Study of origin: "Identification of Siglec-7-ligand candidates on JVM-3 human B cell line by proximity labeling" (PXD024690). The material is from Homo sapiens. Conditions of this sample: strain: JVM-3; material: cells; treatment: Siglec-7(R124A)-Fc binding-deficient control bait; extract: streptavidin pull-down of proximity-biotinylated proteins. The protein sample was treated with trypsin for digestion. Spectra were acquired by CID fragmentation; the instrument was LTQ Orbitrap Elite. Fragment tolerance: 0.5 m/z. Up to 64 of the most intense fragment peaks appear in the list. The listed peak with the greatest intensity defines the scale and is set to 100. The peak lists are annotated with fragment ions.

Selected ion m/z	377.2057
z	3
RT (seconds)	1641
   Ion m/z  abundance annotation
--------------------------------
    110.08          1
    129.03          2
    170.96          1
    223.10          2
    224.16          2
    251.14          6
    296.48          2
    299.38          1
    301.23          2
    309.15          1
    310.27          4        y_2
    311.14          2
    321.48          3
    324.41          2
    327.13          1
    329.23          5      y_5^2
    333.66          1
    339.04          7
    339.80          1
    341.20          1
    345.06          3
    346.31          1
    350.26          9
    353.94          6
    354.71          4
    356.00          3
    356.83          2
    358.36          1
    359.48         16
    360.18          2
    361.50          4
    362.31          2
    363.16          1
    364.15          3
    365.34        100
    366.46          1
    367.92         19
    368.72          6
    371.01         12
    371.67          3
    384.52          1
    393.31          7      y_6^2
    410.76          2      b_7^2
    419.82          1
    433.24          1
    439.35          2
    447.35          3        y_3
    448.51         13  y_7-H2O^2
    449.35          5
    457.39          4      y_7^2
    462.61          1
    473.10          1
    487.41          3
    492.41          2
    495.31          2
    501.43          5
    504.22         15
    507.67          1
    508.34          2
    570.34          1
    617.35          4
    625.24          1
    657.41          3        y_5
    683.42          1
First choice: (fo)-STQKPLHYK
Reliability: 0.55
Not ruled out: S(fo)TQKPLHYK (0.30)
Too few site-determining ions to place the modification firmly.
Source protein: Peptidyl-prolyl cis-trans isomerase G (PPIG, Q13427)
Position in protein: 53-61
Taxon: Homo sapiens
Neutral mass: 1128.595 Da